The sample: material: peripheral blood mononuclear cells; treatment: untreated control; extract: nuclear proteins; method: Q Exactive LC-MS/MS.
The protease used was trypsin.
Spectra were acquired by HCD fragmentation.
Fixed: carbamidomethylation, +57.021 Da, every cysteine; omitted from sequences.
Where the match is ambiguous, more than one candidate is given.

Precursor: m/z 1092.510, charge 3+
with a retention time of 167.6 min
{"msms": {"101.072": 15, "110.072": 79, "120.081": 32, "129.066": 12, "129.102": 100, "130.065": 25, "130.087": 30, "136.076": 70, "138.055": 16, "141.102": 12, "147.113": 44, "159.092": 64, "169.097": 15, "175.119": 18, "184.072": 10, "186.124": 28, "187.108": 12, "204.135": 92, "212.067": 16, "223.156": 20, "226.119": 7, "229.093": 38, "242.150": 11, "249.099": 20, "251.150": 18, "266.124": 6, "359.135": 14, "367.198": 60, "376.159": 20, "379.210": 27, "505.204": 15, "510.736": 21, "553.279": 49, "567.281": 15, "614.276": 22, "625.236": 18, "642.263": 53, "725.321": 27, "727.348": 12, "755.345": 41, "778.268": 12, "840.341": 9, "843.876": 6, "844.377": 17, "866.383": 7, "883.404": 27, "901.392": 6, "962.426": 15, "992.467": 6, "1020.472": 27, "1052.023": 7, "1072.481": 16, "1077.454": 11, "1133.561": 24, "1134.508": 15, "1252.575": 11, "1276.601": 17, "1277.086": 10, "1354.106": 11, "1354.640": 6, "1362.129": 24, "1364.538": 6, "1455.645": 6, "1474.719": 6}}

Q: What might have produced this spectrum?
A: NNFEHIQHIIIDDAQNFRTEDGDWYGK
Confidence: 0.99

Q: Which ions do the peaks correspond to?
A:
mz,ion
147.113,y1 +K
204.135,y2 +G
367.198,y3 +Y
553.279,y4 +W
725.321,y6 +GD
840.341,y7 +D
843.876,y14²⁺
901.392,y15²⁺ +D
229.093,b2 +NN
376.159,b3 +F
505.204,b4 +E
642.263,b5 +H
755.345,b6 +I
883.404,b7 +Q
1020.472,b8 +H
510.736,b8²⁺
1133.561,b9 +I
567.281,b9²⁺
1362.129,b23²⁺
129.102,y1-H2O
130.087,y1-NH3
186.124,y2-H2O
187.108,y2-NH3
1252.575,y21-NH3²⁺
212.067,b2-NH3
359.135,b3-NH3
625.236,b5-NH3
866.383,b7-NH3
727.348,a6
992.467,a8
223.156,internal HI-CO
242.150,internal IQ
251.150,internal HI
266.124,internal QH
379.210,internal HIQ
101.072,Imm-Q
110.072,Imm-H
120.081,Imm-F
136.076,Imm-Y
159.092,Imm-W

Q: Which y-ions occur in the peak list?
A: y1, y2, y3, y4, y6, y7, y14 and y15.

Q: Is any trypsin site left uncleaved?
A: Yes: after R18 (1 in all).

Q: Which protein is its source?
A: Schlafen family member 5 (SLFN5, Q08AF3), residues 638 to 664.